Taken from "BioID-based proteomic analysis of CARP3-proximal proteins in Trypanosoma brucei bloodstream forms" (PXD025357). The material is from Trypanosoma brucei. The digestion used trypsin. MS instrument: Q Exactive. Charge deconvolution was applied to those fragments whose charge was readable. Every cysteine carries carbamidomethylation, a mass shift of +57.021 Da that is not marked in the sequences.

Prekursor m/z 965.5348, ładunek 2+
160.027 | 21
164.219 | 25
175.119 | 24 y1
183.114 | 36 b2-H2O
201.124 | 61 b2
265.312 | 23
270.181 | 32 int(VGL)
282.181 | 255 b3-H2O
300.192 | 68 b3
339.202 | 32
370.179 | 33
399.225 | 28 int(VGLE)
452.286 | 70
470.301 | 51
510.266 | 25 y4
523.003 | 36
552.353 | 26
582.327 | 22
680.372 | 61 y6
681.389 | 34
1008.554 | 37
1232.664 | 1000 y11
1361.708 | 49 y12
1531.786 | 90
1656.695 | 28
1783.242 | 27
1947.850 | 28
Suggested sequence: VTVVGLEPQEVVGLFSTR
Assignment confidence: 90%
Modified residues: none; Chemical formula: C87H144N22O27; Explained intensity: 74%; Protein: Calpain-like cysteine peptidase, putative (Tb11.01.5800, Q382B6); Position in protein: 773-790; Protein's organism: Trypanosoma brucei; Precursor neutral mass: 1929.055 Da; Stretches of unproven order: V1-T2, V4-L6, P8-V12, G13-L14, F15-T17